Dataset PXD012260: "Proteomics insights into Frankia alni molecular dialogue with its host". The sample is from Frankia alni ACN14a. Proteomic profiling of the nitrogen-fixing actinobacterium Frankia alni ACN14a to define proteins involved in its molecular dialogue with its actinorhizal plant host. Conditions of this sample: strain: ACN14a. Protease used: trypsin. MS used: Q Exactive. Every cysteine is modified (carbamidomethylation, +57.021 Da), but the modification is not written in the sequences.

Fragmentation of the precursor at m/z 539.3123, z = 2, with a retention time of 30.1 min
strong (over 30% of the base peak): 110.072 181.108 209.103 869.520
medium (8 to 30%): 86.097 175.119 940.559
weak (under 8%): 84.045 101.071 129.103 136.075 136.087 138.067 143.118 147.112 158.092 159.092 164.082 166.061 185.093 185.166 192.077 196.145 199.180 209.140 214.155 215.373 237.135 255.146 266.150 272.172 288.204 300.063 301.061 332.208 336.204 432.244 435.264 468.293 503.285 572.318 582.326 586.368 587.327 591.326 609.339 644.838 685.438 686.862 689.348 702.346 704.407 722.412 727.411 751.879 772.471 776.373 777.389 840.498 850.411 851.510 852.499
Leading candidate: HAPSVGQLLR, 0.99
Precursor error: +0.9 ppm
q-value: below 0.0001
Protein match: Uncharacterized protein (FRAAL1240, Q0RRB9)
Protein positions: 371-380
Observed mass: 1076.610 Da
Peak annotations: y1 = 175.12; y2 = 288.20; y5 = 586.37; y6 = 685.44; y7 = 772.47; y8 = 869.52; y8^2 = 435.26; y9 = 940.56; b2 = 209.10; y1-NH3 = 158.09; y8-H2O = 851.51; y8-NH3 = 852.50; a2 = 181.11; internal PS = 185.09; internal PSVGQL = 582.33; imm(Q-NH3) = 84.05; imm(L/I) = 86.10; imm(Q) = 101.07; imm(H) = 110.07